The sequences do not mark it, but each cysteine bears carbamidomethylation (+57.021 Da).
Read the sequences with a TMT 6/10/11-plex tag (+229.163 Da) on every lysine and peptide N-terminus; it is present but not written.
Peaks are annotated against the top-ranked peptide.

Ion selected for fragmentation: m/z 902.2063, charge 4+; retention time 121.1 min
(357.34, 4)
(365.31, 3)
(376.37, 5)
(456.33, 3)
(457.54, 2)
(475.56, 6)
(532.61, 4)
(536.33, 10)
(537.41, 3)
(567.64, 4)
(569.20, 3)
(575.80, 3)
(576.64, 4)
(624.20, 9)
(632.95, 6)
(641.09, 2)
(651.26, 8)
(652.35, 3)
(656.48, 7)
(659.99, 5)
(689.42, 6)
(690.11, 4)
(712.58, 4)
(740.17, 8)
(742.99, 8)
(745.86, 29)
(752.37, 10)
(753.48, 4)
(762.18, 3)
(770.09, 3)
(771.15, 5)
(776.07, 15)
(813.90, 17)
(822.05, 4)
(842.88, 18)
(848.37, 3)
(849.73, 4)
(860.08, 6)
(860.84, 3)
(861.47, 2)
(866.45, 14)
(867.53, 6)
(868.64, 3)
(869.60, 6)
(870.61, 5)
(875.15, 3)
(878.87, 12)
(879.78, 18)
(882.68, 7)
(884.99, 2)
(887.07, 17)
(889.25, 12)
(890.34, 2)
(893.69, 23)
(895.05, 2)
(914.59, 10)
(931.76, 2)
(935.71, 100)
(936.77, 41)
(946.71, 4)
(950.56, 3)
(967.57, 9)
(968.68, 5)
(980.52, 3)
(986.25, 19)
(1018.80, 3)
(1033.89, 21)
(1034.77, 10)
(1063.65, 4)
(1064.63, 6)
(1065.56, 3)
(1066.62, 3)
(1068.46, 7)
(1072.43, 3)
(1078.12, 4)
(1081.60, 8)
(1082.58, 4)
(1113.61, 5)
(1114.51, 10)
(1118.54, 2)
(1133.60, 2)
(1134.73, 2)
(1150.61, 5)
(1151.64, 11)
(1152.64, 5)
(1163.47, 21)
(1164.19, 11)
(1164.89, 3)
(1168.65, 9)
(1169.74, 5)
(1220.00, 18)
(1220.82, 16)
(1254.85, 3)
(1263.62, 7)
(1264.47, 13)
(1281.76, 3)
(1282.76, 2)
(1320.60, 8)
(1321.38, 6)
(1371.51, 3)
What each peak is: 376.37 y1 +K, 536.33 y2 +C, 651.26 y3 +D, 752.37 y4 +T, 866.45 y5 +N, 967.57 y6 +T, 1081.60 y7 +N, 1168.65 y8 +S, 740.17 b9++, 878.87 b11++ +YD, 935.71 b12++ +L, 1033.89 b14++ +PV, 1113.61 b15++ +C, 1163.47 b16++ +V, 1220.00 b17++ +L, 1320.60 b19++ +SN, 1151.64 y8-NH3, 537.41 y2 M+1, 652.35 y3 M+1, 753.48 y4 M+1, 867.53 y5 M+1, 968.68 y6 M+1, 1082.58 y7 M+1, 1152.64 y8-NH3 M+1, 1169.74 y8 M+1
Matches:
1. KGQTATSWCYDLPVCVLSNTNTDCK - very high, 99%
PTMs: only the fixed ones
Error: +0.8 ppm
Bonds covered: 14 of 24
Species: Paratrimastix pyriformis
Neutral mass: 3604.796 Da
Order taken from the database: K1-C9, Y10-D11, P13-V14

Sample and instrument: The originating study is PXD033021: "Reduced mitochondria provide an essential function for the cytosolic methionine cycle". Species: Paratrimastix pyriformis. The sample: material: cells; tmt channels: differential centrifugation subcellular fractions (LOPIT). The protease here was trypsin. The instrument in this experiment was Orbitrap Fusion; ions were fragmented by CID. Expect fragment mass errors of up to 0.5 m/z.